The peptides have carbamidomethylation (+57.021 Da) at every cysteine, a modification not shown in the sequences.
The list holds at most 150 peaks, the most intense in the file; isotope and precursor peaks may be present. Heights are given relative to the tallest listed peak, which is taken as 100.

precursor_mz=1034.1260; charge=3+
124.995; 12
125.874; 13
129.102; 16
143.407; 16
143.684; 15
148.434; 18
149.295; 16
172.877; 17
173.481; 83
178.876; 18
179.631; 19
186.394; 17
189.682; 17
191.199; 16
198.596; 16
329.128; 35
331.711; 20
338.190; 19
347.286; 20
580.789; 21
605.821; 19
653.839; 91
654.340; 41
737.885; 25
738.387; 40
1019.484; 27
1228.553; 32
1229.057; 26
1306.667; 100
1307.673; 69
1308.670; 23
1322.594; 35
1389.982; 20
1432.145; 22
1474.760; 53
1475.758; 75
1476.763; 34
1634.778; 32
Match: GGAGNTSTSCGDSNSICPAPSTMSKAEEAKK
Reliability: possible, 60%
Measured neutral mass: 3099.356 Da
Fragment annotation: 129.10 is y1-H2O, 329.13 is int(CPA), 338.19 is y6(2+), 653.84 is y12(2+), 654.34 is y12(2+) isotope, 737.89 is y14(2+), 738.39 is y14(2+) isotope, 1306.67 is y12, 1307.67 is y12 isotope, 1308.67 is y12 2nd isotope, 1474.76 is y14, 1475.76 is y14 isotope, 1476.76 is y14 2nd isotope, 1634.78 is y15

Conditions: Sample: Homo sapiens. GFP-Trap capture from RIPA lysates; TCEP/CAA reduction-alkylation, trypsin digestion; nanoLC on Acclaim PepMap C18 (50 cm), 98 min gradient; Orbitrap Fusion Tribrid, DDA; Byonic search for phosphosites. Proteolysis: trypsin. Instrument | Orbitrap Fusion.